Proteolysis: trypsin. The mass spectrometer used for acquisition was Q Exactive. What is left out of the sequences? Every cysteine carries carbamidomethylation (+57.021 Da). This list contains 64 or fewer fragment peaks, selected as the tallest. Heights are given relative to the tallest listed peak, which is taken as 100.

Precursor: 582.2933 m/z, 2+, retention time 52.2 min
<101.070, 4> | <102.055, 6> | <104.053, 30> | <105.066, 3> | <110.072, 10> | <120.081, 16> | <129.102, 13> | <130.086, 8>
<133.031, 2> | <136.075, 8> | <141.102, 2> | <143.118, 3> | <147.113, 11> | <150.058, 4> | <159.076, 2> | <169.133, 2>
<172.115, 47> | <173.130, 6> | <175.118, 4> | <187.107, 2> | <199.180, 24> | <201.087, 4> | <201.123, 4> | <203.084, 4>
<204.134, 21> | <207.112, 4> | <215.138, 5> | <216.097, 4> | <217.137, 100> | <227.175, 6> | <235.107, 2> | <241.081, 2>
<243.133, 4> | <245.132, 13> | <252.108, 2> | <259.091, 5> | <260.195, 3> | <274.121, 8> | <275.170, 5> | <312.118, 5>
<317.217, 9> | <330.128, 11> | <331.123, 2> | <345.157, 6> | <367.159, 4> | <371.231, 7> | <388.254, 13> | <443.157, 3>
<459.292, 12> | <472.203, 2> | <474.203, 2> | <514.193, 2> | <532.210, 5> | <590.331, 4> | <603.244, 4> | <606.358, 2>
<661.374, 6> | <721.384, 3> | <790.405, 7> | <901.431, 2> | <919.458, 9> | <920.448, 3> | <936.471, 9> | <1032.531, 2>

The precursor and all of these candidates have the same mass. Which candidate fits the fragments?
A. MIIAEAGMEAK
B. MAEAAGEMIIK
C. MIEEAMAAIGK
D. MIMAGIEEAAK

C. How many b and y ions match? 4 for A, 5 for B, 11 for C and 4 for D.

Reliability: 0.99
Labelled peaks: 147.11: y1, 204.13: y2, 317.22: y3, 388.25: y4, 459.29: y5, 590.33: y6, 661.37: y7, 790.41: y8, 919.46: y9, 1032.53: y10, 245.13: b2, 129.10: y1-H2O, 130.09: y1-NH3, 187.11: y2-NH3, 371.23: y4-NH3, 217.14: a2, 201.09: int EA, 203.08: int AM, 215.14: int IE-CO, 241.08: int EE-H2O, 243.13: int IE, 259.09: int EE, 274.12: int AMA, 312.12: int EEA-H2O, 330.13: int EEA, 345.16: int AMAA, 102.06: immonium E, 104.05: immonium M